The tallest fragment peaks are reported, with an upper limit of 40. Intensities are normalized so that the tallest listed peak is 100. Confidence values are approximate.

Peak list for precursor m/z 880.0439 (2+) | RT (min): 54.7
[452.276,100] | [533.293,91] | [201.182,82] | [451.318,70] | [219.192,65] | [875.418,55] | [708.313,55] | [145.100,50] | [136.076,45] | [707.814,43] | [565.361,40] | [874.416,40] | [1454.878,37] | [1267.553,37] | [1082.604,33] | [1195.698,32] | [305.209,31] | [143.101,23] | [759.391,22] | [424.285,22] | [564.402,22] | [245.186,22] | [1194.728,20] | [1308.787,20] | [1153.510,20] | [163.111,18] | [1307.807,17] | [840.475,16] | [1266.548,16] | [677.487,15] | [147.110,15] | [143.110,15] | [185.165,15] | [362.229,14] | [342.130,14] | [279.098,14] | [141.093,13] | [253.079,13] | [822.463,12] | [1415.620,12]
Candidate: (+304.21)-FITSSIELLK(+304.21) [0.99]
Precursor neutral mass: 1758.073 Da
Fragment assignments: [(424.29, "a1+"), (451.32, "y1+"), (452.28, "b1+"), (564.40, "y2+"), (565.36, "b2+"), (677.49, "y3+"), (822.46, "b5-H2O+"), (840.48, "b5+"), (1082.60, "b7+"), (1194.73, "y8+"), (1195.70, "b8+"), (1307.81, "y9+")]

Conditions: This one is from Penaeus vannamei. Sample conditions: material: hepatopancreas; treatment: white spot syndrome virus infection; time: 12 h post infection. The digesting enzyme was trypsin. Instrument | Q Exactive HF.